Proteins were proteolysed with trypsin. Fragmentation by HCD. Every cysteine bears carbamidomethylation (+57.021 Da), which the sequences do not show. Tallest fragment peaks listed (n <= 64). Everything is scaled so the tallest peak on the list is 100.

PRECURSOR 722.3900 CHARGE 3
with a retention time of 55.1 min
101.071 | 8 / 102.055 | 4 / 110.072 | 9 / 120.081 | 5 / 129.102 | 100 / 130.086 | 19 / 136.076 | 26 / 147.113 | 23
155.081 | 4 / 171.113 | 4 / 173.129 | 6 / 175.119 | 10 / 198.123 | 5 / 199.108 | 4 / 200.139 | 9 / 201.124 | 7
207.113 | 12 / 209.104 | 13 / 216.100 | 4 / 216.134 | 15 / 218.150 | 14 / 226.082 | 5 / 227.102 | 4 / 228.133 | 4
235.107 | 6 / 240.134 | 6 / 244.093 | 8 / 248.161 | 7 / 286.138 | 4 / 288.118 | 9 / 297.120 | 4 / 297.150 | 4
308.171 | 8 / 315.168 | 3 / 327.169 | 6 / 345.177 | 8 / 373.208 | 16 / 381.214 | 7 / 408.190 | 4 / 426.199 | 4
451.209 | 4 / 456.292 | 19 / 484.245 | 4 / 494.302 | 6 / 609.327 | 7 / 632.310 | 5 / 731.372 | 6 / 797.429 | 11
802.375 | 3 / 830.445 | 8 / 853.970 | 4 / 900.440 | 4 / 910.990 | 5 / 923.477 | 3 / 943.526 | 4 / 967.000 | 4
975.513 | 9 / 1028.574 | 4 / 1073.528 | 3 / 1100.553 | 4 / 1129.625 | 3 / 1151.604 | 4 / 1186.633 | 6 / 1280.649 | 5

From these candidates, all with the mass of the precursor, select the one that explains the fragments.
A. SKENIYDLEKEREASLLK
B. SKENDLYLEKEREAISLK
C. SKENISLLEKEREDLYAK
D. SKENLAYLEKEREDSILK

C: SKENISLLEKEREDLYAK. The matched b and y ions number 7 for A, 6 for B, 13 for C and 7 for D.

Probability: 0.99
Fragment matches: y1+ = 147.113, y2+ = 218.150, y3+ = 381.214, y4+ = 494.302, y5+ = 609.327, y9+ = 1151.604, y10+ = 1280.649, y13++ = 797.429, y14++ = 853.970, y15++ = 910.990, y16++ = 975.513, b2+ = 216.134, b3+ = 345.177, y1-H2O+ = 129.102, y1-NH3+ = 130.086, y2-H2O+ = 200.139, y2-NH3+ = 201.124, y10-NH3++ = 632.310, y16-NH3++ = 967.000, b2-H2O+ = 198.123, b2-NH3+ = 199.108, b3-H2O+ = 327.169, internal NIS = 315.168, immonium E = 102.055, immonium Y = 136.076